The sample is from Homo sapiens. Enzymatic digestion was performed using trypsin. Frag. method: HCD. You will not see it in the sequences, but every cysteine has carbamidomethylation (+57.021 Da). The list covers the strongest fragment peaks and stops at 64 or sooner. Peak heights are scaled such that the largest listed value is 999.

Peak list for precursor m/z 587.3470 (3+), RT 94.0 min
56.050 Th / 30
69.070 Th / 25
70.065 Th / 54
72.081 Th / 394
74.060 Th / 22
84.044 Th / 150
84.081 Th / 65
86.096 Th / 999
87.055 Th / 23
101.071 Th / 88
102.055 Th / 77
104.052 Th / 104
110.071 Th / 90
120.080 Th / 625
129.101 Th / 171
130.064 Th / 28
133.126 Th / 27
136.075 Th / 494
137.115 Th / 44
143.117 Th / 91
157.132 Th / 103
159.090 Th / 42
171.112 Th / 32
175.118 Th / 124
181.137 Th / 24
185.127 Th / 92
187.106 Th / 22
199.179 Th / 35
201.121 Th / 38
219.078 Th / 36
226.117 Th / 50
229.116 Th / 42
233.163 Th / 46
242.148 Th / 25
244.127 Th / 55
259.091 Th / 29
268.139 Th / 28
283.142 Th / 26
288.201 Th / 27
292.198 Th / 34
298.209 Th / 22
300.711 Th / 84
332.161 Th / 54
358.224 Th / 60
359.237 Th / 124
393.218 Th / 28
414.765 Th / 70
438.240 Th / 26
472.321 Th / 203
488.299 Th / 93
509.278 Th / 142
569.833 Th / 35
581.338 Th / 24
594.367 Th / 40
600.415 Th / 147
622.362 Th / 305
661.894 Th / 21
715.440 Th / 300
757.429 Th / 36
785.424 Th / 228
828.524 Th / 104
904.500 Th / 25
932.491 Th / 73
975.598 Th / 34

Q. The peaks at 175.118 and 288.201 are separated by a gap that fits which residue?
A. The observed gap, 113.083, agrees with the residue mass of leucine or isoleucine (L/I), 113.084.

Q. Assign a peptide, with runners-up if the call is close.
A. [-17.0265]-QRAVALYFIDKLALR
Reliability: 99%
Also possible: -

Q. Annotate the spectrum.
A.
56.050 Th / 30 none
69.070 Th / 25 none
70.065 Th / 54 none
72.081 Th / 394 Imm-V
74.060 Th / 22 none
84.044 Th / 150 a1
84.081 Th / 65 Imm-K-NH3
86.096 Th / 999 Imm-L/I
87.055 Th / 23 none
101.071 Th / 88 Imm-Q
102.055 Th / 77 none
104.052 Th / 104 none
110.071 Th / 90 none
120.080 Th / 625 Imm-F
129.101 Th / 171 none
130.064 Th / 28 none
133.126 Th / 27 none
136.075 Th / 494 Imm-Y
137.115 Th / 44 none
143.117 Th / 91 int AV-CO
157.132 Th / 103 int AL-CO
159.090 Th / 42 none
171.112 Th / 32 int AV
175.118 Th / 124 y1
181.137 Th / 24 none
185.127 Th / 92 int AL
187.106 Th / 22 none
199.179 Th / 35 none
201.121 Th / 38 int ID-CO
219.078 Th / 36 none
226.117 Th / 50 none
229.116 Th / 42 int ID
233.163 Th / 46 none
242.148 Th / 25 int AVA
244.127 Th / 55 int DK
259.091 Th / 29 none
268.139 Th / 28 b2
283.142 Th / 26 none
288.201 Th / 27 y2
292.198 Th / 34 y5-NH3^2+
298.209 Th / 22 int LAL
300.711 Th / 84 y5^2+
332.161 Th / 54 none
358.224 Th / 60 y6^2+
359.237 Th / 124 y3
393.218 Th / 28 b7^2+
414.765 Th / 70 y7^2+
438.240 Th / 26 b4
472.321 Th / 203 y4
488.299 Th / 93 y8^2+
509.278 Th / 142 b5
569.833 Th / 35 y9^2+
581.338 Th / 24 prec-H2O^3+
594.367 Th / 40 a6
600.415 Th / 147 y5
622.362 Th / 305 b6
661.894 Th / 21 y11^2+
715.440 Th / 300 y6
757.429 Th / 36 a7
785.424 Th / 228 b7
828.524 Th / 104 y7
904.500 Th / 25 a8
932.491 Th / 73 b8
975.598 Th / 34 y8